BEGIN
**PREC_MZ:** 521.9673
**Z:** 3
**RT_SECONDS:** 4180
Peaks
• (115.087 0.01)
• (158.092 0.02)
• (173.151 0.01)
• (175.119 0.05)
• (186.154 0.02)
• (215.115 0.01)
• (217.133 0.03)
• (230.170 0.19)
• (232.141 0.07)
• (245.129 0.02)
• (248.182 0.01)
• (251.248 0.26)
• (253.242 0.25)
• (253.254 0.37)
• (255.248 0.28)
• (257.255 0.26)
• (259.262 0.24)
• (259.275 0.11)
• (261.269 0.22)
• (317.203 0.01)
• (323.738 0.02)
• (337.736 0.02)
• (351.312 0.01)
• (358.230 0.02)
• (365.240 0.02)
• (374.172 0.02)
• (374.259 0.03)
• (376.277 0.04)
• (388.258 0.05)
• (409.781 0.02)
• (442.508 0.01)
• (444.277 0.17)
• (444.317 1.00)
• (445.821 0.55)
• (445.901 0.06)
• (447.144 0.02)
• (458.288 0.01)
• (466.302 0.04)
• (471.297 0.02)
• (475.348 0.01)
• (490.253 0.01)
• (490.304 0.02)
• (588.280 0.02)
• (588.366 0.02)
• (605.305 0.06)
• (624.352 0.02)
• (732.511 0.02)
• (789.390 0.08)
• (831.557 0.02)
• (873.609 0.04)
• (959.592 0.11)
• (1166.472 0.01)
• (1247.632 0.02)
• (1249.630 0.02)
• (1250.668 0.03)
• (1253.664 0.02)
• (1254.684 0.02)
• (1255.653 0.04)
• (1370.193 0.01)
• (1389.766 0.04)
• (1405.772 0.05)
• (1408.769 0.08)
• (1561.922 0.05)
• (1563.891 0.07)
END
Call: (+229.16)-SK(+229.16)TPSPFEGR (prob. 0.90)
Mods: a TMT 6/10/11-plex tag on the N-terminus and a TMT 6/10/11-plex tag on K2 | Molecular formula: C64[13C]8H116N16[15N]2O20 | Matched intensity: 15% | Backbone bonds with an ion: 6 of 9 | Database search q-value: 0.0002 | Protein match: Pumilio RNA-binding family (MGAL_10B058307, A0A8B6CYQ7)
Peak annotations: y1-NH3 (158.092), y1 (175.119), y2-NH3 (215.115), whole tag (230.170), y2 (232.141), b1 (317.203), b2(2+) (337.736), b3(2+) (388.258), b5-H2O(2+) (471.297), y5-NH3 (588.280), y5 (605.305), y9(2+) (624.352), y7 (789.390), b5 (959.592), precursor (1563.891)

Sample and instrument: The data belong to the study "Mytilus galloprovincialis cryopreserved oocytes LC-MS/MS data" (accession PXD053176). Biological source: Mytilus galloprovincialis. Sample details: material: oocytes; multiplexed conditions: seawater control, DMSO 1.5 M, ethylene glycol 1.5 M, each cryoprotectant with flash freezing or monitored slow freezing; fraction: 6. The protease used was trypsin. Acquisition was done on LTQ Orbitrap Elite.